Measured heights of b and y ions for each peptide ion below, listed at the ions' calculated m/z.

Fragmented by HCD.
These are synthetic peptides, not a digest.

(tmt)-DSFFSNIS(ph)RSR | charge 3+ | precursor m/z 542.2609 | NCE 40
175.119 320 y1+
209.630 60 y3++
262.151 100 y2+
345.197 190 b1+
432.229 519 b2+
579.298 999 b3+
726.366 290 b4+
813.398 110 b5+
927.441 80 b6+

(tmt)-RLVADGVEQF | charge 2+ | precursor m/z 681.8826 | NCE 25
166.086 50 y1+
294.145 130 y2+
386.271 20 b1+
392.748 779 b5++
421.258 20 b6++
423.187 50 y3+
470.793 90 b7++
535.314 400 b8++
579.277 120 y5+
598.424 40 b3+
599.343 999 b9++
669.461 40 b4+
765.341 20 y7+
784.488 300 b5+
841.509 20 b6+
940.578 90 b7+
1069.620 170 b8+
1197.679 20 b9+

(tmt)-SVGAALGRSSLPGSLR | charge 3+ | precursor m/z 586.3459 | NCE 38
175.119 899 y1+
265.158 160 y5++
288.203 60 y2+
317.202 200 b1+
416.271 110 b2+
432.257 80 y4+
471.290 330 b8++
473.292 110 b3+
486.783 30 y9++
529.309 789 y5+
544.329 549 b4+
558.322 240 b10++
571.836 50 y11++
607.354 50 y12++
614.864 519 b11++
615.366 999 b5+
642.393 100 y6+
642.873 30 y13++
663.391 40 b12++
671.383 140 y14++
691.901 270 b13++
720.918 210 y15++
728.450 200 b6+
729.425 300 y7+
735.417 539 b14++
785.472 160 b7+
791.959 190 b15++
816.457 400 y8+

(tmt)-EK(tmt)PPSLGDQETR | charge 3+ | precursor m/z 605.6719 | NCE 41
175.119 500 y1+
276.167 999 y2+
358.739 380 b2++
359.213 440 b1+
405.209 40 y3+
407.265 160 b3++
455.792 10 b4++
499.308 390 b5++
501.746 30 y9++
533.268 829 y4+
550.273 90 y10++
555.850 120 b6++
584.361 150 b7++
641.874 649 b8++
648.295 50 y5+
705.316 180 y6+
705.903 160 b9++
716.471 140 b2+
728.901 100 y11++
770.425 90 b10++
818.400 110 y7+
820.948 70 b11++
905.432 130 y8+
997.608 10 b5+
1002.485 240 y9+
1099.538 430 y10+
1282.741 20 b8+

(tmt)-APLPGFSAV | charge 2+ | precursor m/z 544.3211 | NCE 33
118.086 70 y1+
189.123 130 y2+
276.155 40 y3+
301.207 80 b1+
398.260 40 b2+
511.344 999 b3+
577.298 50 y6+
665.418 500 b5+
812.487 160 b6+
899.519 100 b7+
970.556 20 b8+

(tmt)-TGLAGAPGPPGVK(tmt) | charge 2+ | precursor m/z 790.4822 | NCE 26
331.218 80 b1+
376.276 220 y1+
388.239 50 b2+
440.776 50 y7++
475.344 30 y2+
501.323 160 b3+
532.366 10 y3+
572.361 210 b4+
625.377 20 y12++
629.382 160 b5+
700.419 999 b6+
726.471 180 y5+
783.493 80 y6+
797.472 30 b7+
854.493 130 b8+
880.545 889 y7+
951.582 40 y8+
1008.604 110 y9+
1079.641 80 y10+
1204.689 50 b12+
1249.747 20 y12+

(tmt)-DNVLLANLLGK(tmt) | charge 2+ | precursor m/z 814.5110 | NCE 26
345.197 509 b1+
376.276 330 y1+
433.297 949 y2+
459.240 260 b2+
546.381 589 y3+
558.308 779 b3+
659.465 310 y4+
671.393 819 b4+
773.508 629 y5+
784.477 999 b5+
844.545 949 y6+
855.514 569 b6+
957.629 689 y7+
969.557 330 b7+
1070.714 649 y8+
1082.641 470 b8+
1169.782 140 y9+
1195.725 480 b9+
1252.746 170 b10+
1283.825 360 y10+

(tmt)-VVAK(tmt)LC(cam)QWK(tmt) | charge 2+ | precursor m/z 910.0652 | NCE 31
329.239 999 b1+
376.276 979 y1+
428.307 629 b2+
499.344 370 b3+
562.355 490 y2+
565.362 130 b6++
660.897 150 y6++
690.414 270 y3+
696.415 310 y7++
722.431 380 b8++
745.950 679 y8++
850.444 519 y4+
856.602 659 b4+
963.528 689 y5+
969.686 420 b5+
1129.717 250 b6+
1257.775 410 b7+
1320.786 340 y6+
1391.823 549 y7+
1443.855 370 b8+
1490.892 509 y8+

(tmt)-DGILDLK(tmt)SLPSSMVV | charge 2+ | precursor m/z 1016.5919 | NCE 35
217.155 30 y2+
345.197 280 b1+
402.219 80 b2+
515.303 200 b3+
607.381 250 b7++
619.312 100 y6+
650.897 569 b8++
707.440 999 b9++
743.414 589 b5+
755.966 100 b10++
799.482 170 b11++
842.998 559 b12++
856.498 80 b6+
908.518 529 b13++
958.052 280 b14++
1176.686 50 y9+
1213.756 80 b7+
1289.770 130 y10+
1300.788 90 b8+
1413.872 100 b9+
1517.881 40 y12+

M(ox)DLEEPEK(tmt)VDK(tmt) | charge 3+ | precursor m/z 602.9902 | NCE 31
263.070 220 b2+
376.154 190 b3+
376.276 90 y1+
474.318 70 y4++
491.303 70 y2+
505.196 50 b4+
538.839 40 y5++
587.366 999 y6++
590.371 50 y3+
634.239 30 b5+
651.887 340 y7++
716.408 450 y8++
772.950 210 y9++
830.464 90 y10++

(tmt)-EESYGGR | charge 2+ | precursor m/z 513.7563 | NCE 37
175.119 999 y1+
289.162 220 y3+
359.213 480 b1+
452.225 310 y4+
488.255 529 b2+
539.257 579 y5+
575.287 959 b3+
668.300 639 y6+
738.351 519 b4+
795.372 639 b5+
852.394 699 b6+

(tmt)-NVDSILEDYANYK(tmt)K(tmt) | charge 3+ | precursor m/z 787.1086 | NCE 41
344.213 719 b1+
367.270 30 y2++
376.276 559 y1+
443.282 230 b2+
448.802 100 y3++
505.824 100 y4++
541.342 90 y5++
558.308 999 b3+
622.874 260 y6++
645.341 799 b4+
680.387 60 y7++
733.534 170 y2+
744.909 30 y8++
758.425 539 b5+
801.451 50 y9++
871.509 230 b6+
896.597 90 y3+
901.509 40 y11++
959.022 20 y12++
992.525 20 b13++
1000.551 120 b7+
1010.640 110 y4+
1081.677 90 y5+
1115.578 320 b8+
1244.740 70 y6+
1278.641 40 b9+
1349.679 30 b10+
1359.767 50 y7+
1463.722 20 b11+
1488.810 40 y8+
1601.894 30 y9+
1626.785 10 b12+